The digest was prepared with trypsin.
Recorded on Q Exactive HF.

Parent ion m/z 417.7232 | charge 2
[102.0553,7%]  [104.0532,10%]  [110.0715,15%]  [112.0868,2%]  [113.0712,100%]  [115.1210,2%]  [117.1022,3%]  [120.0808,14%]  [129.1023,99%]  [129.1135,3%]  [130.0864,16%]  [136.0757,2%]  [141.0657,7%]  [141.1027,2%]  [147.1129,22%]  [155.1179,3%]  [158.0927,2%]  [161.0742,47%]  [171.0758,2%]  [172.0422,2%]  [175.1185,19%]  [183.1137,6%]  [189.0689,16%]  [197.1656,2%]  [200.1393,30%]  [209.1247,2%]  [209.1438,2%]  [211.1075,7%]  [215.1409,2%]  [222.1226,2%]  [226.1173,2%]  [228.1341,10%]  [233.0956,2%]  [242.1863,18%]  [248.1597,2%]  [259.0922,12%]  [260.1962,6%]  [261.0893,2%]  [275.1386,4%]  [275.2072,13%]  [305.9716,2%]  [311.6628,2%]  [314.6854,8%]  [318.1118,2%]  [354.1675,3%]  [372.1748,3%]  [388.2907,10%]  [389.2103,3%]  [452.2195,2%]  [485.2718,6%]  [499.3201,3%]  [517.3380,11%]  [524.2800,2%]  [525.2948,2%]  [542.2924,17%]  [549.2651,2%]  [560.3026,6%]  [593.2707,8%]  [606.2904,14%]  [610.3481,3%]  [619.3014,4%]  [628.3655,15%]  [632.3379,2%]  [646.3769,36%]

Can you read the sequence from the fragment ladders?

The precursor, m/z 417.7232 with charge state 2+, has neutral mass 833.432 Da.

y ladder (C-terminus first), start = water + proton (19.018):
y1 147.1129: +128.0951 = K
y2 275.2072: +128.0943 = K
y3 388.2907: +113.0835 = L/I
y4 517.3380: +129.0473 = E
y5 646.3769: +129.0389 = E
Gap between the last y ion and the whole peptide (MH+): 188.06 = a gap consistent with G + M, or S + T

Reading the b ions from the N-terminus, with a proton (1.007) as the start:
b2 189.0689: +188.0616 = a gap consistent with G + M, or S + T
b3 318.1118: +129.0429 = E

Together the steps give {188.0616}EELKK, with each open stretch written as its mass. Mass does not tell L from I, so L stands for either.

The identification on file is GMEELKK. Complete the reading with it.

188.0616 Da is GM, whose residues add up to 188.062.
The whole peptide comes to 833.432 Da, against 833.432 measured.

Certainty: confident, 99%
Fragment assignments:
| m/z | ion |
|---|---|
| 147.1129 | y1 |
| 275.2072 | y2 |
| 388.2907 | y3 |
| 517.3380 | y4 |
| 646.3769 | y5 |
| 389.2103 | y6(2+) |
| 189.0689 | b2 |
| 318.1118 | b3 |
| 129.1023 | y1-H2O |
| 130.0864 | y1-NH3 |
| 499.3201 | y4-H2O |
| 628.3655 | y5-H2O |
| 314.6854 | y5-H2O(2+) |
| 161.0742 | a2 |
| 354.1675 | internal EEL-H2O |
| 372.1748 | internal EEL |
| 102.0553 | imm. E |
| 104.0532 | imm. M |